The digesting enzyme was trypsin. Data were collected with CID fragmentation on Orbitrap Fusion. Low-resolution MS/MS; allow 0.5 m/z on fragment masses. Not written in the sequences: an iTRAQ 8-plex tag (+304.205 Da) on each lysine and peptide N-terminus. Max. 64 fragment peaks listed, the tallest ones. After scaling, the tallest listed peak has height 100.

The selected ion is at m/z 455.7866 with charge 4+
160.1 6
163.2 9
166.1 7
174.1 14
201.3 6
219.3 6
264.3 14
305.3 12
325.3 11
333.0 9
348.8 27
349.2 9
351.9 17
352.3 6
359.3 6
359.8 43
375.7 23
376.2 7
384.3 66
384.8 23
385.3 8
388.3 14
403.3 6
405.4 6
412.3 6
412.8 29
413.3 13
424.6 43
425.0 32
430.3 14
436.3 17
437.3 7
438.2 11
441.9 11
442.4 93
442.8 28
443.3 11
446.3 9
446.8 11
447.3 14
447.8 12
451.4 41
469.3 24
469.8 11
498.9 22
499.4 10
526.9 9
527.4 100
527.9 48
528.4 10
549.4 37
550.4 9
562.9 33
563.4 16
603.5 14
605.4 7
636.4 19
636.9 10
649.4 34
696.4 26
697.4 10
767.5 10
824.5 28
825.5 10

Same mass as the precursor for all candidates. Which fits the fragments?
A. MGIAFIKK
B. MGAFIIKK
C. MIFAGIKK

C, that is, MIFAGIKK.

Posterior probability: 99%
Peak annotations: y4^3 at 352.3, b4^2 at 384.3, b5^2 at 412.8, y6^3 at 424.6, b1 at 436.3, b1 isotope at 437.3, y2^2 at 442.4, y1 at 451.4, b6^2 at 469.3, y3^2 at 498.9, y4^2 at 527.4, b2 at 549.4, b2 isotope at 550.4, y5^2 at 562.9, y6^2 at 636.4, b3 at 696.4, b3 isotope at 697.4, b4 at 767.5, b5 at 824.5, b5 isotope at 825.5